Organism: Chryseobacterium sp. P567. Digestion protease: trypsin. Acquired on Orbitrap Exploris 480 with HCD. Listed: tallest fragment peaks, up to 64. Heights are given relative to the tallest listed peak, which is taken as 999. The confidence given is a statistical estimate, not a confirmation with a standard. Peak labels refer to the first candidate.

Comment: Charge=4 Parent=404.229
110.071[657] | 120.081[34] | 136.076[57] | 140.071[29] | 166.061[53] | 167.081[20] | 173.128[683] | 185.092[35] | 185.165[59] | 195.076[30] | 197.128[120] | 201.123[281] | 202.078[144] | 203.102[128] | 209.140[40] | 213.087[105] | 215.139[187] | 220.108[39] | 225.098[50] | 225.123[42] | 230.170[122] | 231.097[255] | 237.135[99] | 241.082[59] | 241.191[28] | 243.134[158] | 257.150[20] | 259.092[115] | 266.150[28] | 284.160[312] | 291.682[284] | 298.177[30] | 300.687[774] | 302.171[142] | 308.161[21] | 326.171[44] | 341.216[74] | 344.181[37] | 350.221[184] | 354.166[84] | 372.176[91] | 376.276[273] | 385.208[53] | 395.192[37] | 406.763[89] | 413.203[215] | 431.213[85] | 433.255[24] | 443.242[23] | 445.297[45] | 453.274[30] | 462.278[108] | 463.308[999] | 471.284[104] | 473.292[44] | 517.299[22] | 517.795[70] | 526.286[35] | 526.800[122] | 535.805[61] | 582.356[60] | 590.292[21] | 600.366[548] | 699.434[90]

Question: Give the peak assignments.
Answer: 376.276 = y1, 463.308 = y2, 600.366 = y3, 300.687 = y3^2, 699.434 = y4, 350.221 = y4^2, 406.763 = y5^2, 471.284 = y6^2, 535.805 = y7^2, 201.123 = b2, 302.171 = b3, 431.213 = b4, 445.297 = y2-18, 582.356 = y3-18, 291.682 = y3-18^2, 341.216 = y4-18^2, 462.278 = y6-18^2, 526.800 = y7-18^2, 284.160 = b3-18, 413.203 = b4-18, 526.286 = b5-18, 173.128 = a2, 197.128 = int LT-18, 203.102 = int TE-28, 209.140 = int VH-28, 213.087 = int TE-18, 215.139 = int LT, 225.098 = int HS, 225.123 = int EL-18, 231.097 = int TE, 237.135 = int VH, 241.082 = int EE-18, 243.134 = int EL, 259.092 = int EE, 326.171 = int LTE-18, 344.181 = int LTE, 354.166 = int ELE-18, 372.176 = int ELE, 110.071 = H immonium, 230.170 = intact tag

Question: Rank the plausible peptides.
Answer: SLTELEELVHSK[TMT6plex]
Confidence: firm

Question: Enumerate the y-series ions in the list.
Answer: y1, y2, y3, y4, y5, y6 and y7.

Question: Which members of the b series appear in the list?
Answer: b2, b3 and b4.